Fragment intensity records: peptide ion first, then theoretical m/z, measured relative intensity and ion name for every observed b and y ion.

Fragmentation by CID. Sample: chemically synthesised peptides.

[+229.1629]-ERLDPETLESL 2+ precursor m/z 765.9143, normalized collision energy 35
* [359.213, 2] "b1+"
* [485.264, 5] "b6++"
* [515.314, 3] "b2+"
* [535.788, 5] "b7++"
* [562.308, 1] "y5+"
* [586.812, 5] "y10++"
* [592.330, 13] "b8++"
* [628.398, 2] "b3+"
* [656.851, 36] "b9++"
* [691.351, 6] "y6+"
* [700.367, 21] "b10++"
* [743.425, 100] "b4+"
* [788.404, 38] "y7+"
* [969.520, 3] "b6+"
* [1070.568, 2] "b7+"
* [1172.616, 1] "y10+"
* [1183.652, 4] "b8+"
* [1312.695, 3] "b9+"

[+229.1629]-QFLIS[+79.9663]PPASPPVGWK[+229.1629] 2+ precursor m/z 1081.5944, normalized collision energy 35
* [358.229, 8] "b1+"
* [376.276, 14] "y1+"
* [505.297, 8] "b2+"
* [535.813, 1] "y8++"
* [562.355, 3] "y2+"
* [584.340, 3] "y9++"
* [618.381, 17] "b3+"
* [619.377, 14] "y3+"
* [632.866, 3] "y10++"
* [718.445, 3] "y4+"
* [731.465, 15] "b4+"
* [772.907, 3] "y12++"
* [815.498, 8] "y5+"
* [829.449, 5] "y13++"
* [898.464, 4] "b5+"
* [902.984, 6] "y14++"
* [912.550, 58] "y6+"
* [995.516, 27] "b6+"
* [999.582, 21] "y7+"
* [1092.569, 3] "b7+"
* [1163.606, 3] "b8+"
* [1167.672, 9] "y9+"
* [1250.638, 4] "b9+"
* [1264.725, 100] "y10+"
* [1431.724, 4] "y11+"
* [1444.744, 1] "b11+"
* [1543.812, 3] "b12+"
* [1544.807, 6] "y12+"
* [1600.834, 3] "b13+"
* [1657.892, 1] "y13+"
* [1786.913, 5] "b14+"
* [1804.960, 3] "y14+"

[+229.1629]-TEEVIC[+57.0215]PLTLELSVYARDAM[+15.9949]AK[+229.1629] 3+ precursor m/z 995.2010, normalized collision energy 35
* [376.276, 20] "y1+"
* [460.260, 20] "b2+"
* [589.303, 40] "b3+"
* [688.371, 40] "b4+"
* [801.456, 60] "b5+"
* [961.486, 80] "b6+"
* [963.532, 100] "y15++"
* [1012.058, 20] "y16++"
* [1092.074, 20] "y17++"
* [1148.616, 40] "y18++"
* [1160.109, 80] "b18++"
* [1198.150, 40] "y19++"
* [1262.671, 40] "y20++"
* [1327.193, 40] "y21++"

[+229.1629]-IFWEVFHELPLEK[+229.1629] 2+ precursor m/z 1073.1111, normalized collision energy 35
* [343.254, 8] "b1+"
* [376.276, 19] "y1+"
* [490.323, 11] "b2+"
* [505.318, 7] "y2+"
* [594.824, 2] "b7++"
* [618.402, 7] "y3+"
* [670.892, 1] "y9++"
* [676.402, 20] "b3+"
* [715.455, 100] "y4+"
* [735.414, 2] "y10++"
* [764.414, 2] "b10++"
* [805.445, 55] "b4+"
* [820.956, 4] "b11++"
* [828.539, 51] "y5+"
* [885.477, 3] "b12++"
* [901.988, 9] "y12++"
* [904.513, 49] "b5+"
* [957.582, 41] "y6+"
* [1051.581, 57] "b6+"
* [1094.641, 38] "y7+"
* [1188.640, 30] "b7+"
* [1241.709, 44] "y8+"
* [1317.683, 57] "b8+"
* [1340.778, 17] "y9+"
* [1430.767, 62] "b9+"
* [1469.820, 23] "y10+"
* [1640.904, 10] "b11+"
* [1655.899, 16] "y11+"
* [1769.946, 17] "b12+"
* [1802.968, 13] "y12+"